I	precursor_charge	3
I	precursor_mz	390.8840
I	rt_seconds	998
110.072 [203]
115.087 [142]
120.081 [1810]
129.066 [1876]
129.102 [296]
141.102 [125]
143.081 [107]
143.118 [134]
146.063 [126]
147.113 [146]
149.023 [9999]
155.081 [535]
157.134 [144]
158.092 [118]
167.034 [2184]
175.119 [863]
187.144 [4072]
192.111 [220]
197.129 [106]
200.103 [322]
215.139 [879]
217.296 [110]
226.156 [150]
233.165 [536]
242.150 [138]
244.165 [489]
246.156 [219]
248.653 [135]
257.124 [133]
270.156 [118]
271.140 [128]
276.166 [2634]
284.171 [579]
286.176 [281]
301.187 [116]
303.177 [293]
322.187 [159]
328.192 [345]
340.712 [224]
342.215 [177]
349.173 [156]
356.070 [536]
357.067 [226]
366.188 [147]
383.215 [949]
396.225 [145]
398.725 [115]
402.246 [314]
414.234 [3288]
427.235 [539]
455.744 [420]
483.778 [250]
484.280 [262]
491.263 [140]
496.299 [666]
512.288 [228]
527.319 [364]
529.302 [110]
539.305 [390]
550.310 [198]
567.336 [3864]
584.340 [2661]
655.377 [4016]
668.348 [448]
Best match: FLK[+114.0429]EHVQR
Conf.: probable
Not ruled out: none in contention
Formula: C52H83N17O14
Intensity explained: 11%
Source protein: Aromatic amino acid aminotransferase and related proteins (A0A0F7SUL7)
Position in protein: 151-158
Organism: Phaffia rhodozyma
Measured neutral mass: 1169.630 Da
Stretches of unproven order: none
Interpreted peaks:
110.072 imm(H)
120.081 imm(F)
158.092 y1-NH3
175.119 y1
233.165 a2
270.156 y4++
303.177 y2
402.246 y3
455.744 y6++
512.288 y7++
539.305 y4
668.348 y5

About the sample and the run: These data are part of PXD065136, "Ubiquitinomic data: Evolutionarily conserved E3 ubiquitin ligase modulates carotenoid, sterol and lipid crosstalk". Sample: Phaffia rhodozyma. Proteins were subjected to digestion with trypsin. Acquisition: HCD on Q Exactive HF-X.